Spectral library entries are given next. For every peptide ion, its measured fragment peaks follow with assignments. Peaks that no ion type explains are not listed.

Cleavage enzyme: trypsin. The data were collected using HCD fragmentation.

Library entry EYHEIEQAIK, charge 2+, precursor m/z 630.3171
110.071 | 100 <imm. H>; 129.102 | 15 <y1-H2O>; 130.087 | 11 <y1-NH3>; 136.076 | 37 <imm. Y>; 147.113 | 30 <y1>; 260.197 | 13 <y2>
265.118 | 9 <a2>; 430.172 | 11 <b3>; 484.264 | 31 <y8^2>; 621.309 | 22 <precursor-H2O^2>; 830.462 | 16 <y7>; 1000.429 | 10 <b8>
Posterior probability: 98%

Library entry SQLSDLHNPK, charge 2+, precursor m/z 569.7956
101.072 | 13 <imm. Q>; 110.072 | 38 <imm. H>; 129.103 | 43 <y1-H2O>; 130.086 | 20 <y1-NH3>; 147.113 | 42 <y1>; 201.124 | 74 <int LS>
216.098 | 100 <b2>; 229.118 | 19 <int DL>; 244.165 | 27 <y2>; 329.185 | 10 <b3>; 358.209 | 20 <y3>; 495.267 | 12 <y4>
517.275 | 11 <y9-H2O^2>; 517.769 | 13 <y9-NH3^2>; 608.350 | 18 <y5>; 723.381 | 11 <y6>; 810.408 | 38 <y7>; 923.495 | 45 <y8>
Posterior probability: 99%